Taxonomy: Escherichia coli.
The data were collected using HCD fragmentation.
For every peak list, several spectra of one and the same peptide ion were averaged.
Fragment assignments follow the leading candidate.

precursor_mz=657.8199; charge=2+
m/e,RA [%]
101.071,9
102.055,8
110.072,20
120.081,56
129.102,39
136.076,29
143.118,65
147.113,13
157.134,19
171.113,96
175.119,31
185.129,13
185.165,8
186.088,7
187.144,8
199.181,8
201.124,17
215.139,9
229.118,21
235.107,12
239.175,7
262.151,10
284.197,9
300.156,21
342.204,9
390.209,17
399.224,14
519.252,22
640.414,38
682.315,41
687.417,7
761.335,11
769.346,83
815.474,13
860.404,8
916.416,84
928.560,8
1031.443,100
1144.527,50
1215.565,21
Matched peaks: [(175.119, "y1+"), (262.151, "y2+"), (390.209, "y3+"), (519.252, "y4+"), (682.315, "y5+"), (769.346, "y6+"), (916.416, "y7+"), (1031.443, "y8+"), (1144.527, "y9+"), (1215.565, "y10+"), (171.113, "b2+"), (284.197, "b3+"), (399.224, "b4+"), (143.118, "a2+"), (157.134, "internal AL-CO"), (185.129, "internal AL"), (201.124, "internal LD-CO"), (229.118, "internal LD"), (235.107, "internal FS"), (300.156, "internal ALD"), (101.071, "immonium Q"), (102.055, "immonium E"), (120.081, "immonium F"), (136.076, "immonium Y")]
Top candidate: VALDFSYEQSR (99%)
Formula: C58H87N15O20
Calculated monoisotopic mass: 1313.6252 Da
Taxon: Escherichia coli
Residues whose order the peaks leave open: none